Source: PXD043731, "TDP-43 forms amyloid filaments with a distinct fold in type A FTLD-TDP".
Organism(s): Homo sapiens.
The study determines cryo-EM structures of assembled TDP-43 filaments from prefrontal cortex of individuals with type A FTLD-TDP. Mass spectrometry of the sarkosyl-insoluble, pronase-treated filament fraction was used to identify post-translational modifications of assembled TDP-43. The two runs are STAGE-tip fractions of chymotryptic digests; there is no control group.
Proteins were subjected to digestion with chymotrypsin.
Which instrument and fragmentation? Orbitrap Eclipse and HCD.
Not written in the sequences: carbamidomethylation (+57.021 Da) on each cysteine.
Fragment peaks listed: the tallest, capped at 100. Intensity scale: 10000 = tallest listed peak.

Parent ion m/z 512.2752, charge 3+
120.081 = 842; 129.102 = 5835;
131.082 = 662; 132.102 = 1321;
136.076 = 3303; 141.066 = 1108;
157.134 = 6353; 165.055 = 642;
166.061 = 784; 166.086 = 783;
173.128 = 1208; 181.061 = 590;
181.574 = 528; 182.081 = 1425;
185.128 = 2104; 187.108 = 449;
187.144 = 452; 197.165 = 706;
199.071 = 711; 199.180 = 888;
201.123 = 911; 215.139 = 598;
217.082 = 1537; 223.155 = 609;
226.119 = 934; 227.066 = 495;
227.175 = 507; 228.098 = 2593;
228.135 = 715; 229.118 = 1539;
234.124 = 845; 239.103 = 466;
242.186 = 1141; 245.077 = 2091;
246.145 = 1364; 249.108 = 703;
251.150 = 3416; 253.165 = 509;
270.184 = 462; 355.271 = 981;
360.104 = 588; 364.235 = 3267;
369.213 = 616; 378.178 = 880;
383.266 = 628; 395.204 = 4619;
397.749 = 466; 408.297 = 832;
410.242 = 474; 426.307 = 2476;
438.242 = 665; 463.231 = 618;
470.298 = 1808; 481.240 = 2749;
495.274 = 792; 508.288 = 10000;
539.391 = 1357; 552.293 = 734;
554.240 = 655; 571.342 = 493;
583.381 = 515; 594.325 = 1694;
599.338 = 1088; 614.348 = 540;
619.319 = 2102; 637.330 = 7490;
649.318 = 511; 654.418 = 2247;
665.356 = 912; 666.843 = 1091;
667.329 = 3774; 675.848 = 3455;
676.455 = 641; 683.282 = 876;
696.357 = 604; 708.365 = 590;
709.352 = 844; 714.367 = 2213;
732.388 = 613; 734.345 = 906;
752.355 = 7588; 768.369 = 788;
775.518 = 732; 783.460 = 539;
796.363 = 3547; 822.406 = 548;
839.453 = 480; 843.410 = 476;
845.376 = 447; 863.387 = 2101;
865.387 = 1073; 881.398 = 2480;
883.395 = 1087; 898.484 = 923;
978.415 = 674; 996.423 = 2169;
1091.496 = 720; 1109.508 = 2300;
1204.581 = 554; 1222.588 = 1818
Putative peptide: ALKLLDEDEIRGY
P(correct): 0.99
Mods: none
Chemical formula: C68H111N17O23
Explained intensity: 59%
Bonds covered: 12 of 12
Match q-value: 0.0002
Measured neutral mass: 1533.804 Da
Order not shown by the fragments: none
Interpreted peaks: y4 508.288, y6 752.355, y5 637.330, a2 157.134, y3 395.204, y11-NH3²⁺ 667.329, y11²⁺ 675.848, immonium Y 136.076, y7 881.398, b4 426.307, y9 1109.508, b6 654.418, y8 996.423, b2 185.128, y5-H2O 619.319, y7-H2O 863.387, DE internal 245.077, y10 1222.588, KLLD internal 470.298, LD internal 229.118, DE-CO internal 217.082, y1 182.081, b5 539.391, LK internal 242.186, y11-H2O²⁺ 666.843, LKL internal 355.271, b8 898.484, LD-CO internal 201.123, y6-H2O 734.345, LL-CO internal 199.180, y3-NH3 378.178, b4-H2O 408.297, y9-H2O 1091.496, y8-H2O 978.415, y12²⁺ 732.388, DED internal 360.104, y10-H2O 1204.581, b7 783.460, LL internal 227.175, DE-H2O internal 227.066, y2 239.103